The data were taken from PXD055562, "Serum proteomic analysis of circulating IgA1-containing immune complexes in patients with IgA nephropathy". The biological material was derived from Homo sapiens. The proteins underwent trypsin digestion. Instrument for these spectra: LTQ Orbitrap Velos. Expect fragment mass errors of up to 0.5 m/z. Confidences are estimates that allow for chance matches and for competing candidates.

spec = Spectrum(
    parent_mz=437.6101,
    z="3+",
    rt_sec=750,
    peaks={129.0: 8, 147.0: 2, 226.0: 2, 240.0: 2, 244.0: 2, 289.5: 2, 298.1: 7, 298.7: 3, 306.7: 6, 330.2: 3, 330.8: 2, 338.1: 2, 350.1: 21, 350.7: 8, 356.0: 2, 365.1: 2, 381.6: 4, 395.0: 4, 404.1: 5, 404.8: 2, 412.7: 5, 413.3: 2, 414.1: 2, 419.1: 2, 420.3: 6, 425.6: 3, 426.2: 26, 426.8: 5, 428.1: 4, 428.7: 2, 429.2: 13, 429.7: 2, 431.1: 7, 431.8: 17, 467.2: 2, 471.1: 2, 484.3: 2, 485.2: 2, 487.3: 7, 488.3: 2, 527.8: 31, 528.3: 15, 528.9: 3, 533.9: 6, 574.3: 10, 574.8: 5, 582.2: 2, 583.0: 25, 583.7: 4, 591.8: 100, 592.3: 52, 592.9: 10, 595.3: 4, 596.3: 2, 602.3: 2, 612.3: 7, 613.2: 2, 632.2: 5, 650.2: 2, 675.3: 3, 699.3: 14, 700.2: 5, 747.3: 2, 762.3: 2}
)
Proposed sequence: KQVIINLINQK
Confidence: 0.35
Also possible: something unlisted [0.65]
Precursor neutral mass: 1309.808 Da
Peaks accounted for: [(527.8, "y9++"), (591.8, "y10++"), (583.0, "b10++"), (574.3, "b10-H2O++ or b10-NH3++"), (431.8, "precursor-H2O+++")]